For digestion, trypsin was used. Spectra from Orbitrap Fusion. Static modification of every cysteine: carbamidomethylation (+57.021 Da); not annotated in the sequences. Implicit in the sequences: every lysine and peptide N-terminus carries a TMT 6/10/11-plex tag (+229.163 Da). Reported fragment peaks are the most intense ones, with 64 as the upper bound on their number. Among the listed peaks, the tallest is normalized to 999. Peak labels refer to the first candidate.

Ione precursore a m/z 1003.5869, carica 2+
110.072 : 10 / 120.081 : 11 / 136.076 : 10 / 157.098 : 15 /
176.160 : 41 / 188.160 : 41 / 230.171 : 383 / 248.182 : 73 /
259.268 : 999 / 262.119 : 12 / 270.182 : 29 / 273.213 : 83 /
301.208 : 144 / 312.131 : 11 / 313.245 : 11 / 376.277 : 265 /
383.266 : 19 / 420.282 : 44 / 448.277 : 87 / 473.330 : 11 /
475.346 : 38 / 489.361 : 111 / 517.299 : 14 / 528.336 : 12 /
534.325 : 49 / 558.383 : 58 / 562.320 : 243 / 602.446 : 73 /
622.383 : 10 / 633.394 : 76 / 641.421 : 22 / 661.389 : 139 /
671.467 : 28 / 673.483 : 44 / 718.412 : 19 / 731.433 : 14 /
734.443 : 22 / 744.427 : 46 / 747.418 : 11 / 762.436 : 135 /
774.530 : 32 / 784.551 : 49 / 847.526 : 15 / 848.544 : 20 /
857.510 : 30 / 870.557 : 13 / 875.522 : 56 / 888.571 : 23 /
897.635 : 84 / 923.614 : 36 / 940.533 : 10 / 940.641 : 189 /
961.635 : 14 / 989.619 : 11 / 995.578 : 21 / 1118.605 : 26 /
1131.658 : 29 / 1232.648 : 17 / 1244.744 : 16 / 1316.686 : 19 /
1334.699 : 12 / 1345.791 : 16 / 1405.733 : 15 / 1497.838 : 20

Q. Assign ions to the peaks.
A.
y1 +K: 376.277
y2 +L: 489.361
y3 +L: 602.446
y4 +A: 673.483
y5 +T: 774.530
y6 +N: 888.571
y8 +EN: 1131.658
y9 +L: 1244.744
y10 +T: 1345.791
b1 +A: 301.208
b2 +F: 448.277
b3 +N: 562.320
b4 +V: 661.389
b5 +T: 762.436
b6 +L: 875.522
b8 +EN: 1118.605
b9 +N: 1232.648
y6-H2O: 870.557
b5-H2O: 744.427
b6-H2O: 857.510
a1: 273.213
a2: 420.282
a3: 534.325
a4: 633.394
a5: 734.443
a6: 847.526
int FN: 262.119
immonium F: 120.081
cleaved tag: 230.171

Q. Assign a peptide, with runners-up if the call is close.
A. AFNVTLENNTALLK [confident, 99%]

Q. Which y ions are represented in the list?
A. y1, y2, y3, y4, y5, y6, y8, y9 and y10.

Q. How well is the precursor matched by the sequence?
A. By calculation the m/z is 1003.5880, which means an error of -1.1 ppm.